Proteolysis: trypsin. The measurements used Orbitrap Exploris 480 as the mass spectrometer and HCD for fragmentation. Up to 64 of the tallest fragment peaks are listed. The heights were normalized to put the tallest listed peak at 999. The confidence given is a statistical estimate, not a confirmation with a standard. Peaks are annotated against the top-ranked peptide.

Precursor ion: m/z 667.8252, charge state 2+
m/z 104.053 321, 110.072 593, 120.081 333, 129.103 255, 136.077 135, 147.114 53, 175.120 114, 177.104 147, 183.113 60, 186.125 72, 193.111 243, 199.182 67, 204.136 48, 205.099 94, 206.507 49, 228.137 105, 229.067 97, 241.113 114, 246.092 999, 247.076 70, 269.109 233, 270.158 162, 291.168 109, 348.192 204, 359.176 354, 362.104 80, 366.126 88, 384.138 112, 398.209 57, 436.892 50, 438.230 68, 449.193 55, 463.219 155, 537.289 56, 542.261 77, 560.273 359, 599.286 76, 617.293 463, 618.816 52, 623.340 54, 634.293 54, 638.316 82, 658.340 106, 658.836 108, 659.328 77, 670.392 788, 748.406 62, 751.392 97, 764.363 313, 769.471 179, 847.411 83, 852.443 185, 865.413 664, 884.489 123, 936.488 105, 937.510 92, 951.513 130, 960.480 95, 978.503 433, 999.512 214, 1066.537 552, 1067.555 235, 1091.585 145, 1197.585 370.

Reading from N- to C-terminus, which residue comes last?
Arginine, symbol R.

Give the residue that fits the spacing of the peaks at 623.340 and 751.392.
The two peaks differ by 128.052; this matches glutamine (Q), residue mass 128.059.

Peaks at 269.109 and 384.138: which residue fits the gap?
Gap of 115.029 observed, consistent with residue mass 115.027 for aspartate (D).

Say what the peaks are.
imm(H)	110.072
y9	1066.537
y10	1197.585
imm(F)	120.081
imm(M)	104.053
b2	269.109
y7	852.443
y8	951.513
a2	241.113
y1	175.120
b3	384.138
y6	751.392
b3-H2O	366.126
y10++	599.286
y5	623.340

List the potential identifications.
HMDVTQFLMGR
Assignment confidence: very high, 99%

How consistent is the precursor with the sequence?
We calculate m/z 667.8208, so the error is +6.5 ppm.

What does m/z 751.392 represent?
m/z 751.392, ion y6, the last 6 residues (QFLMGR), charge 1+.

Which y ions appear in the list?
y1, y5, y6, y7, y8, y9 and y10.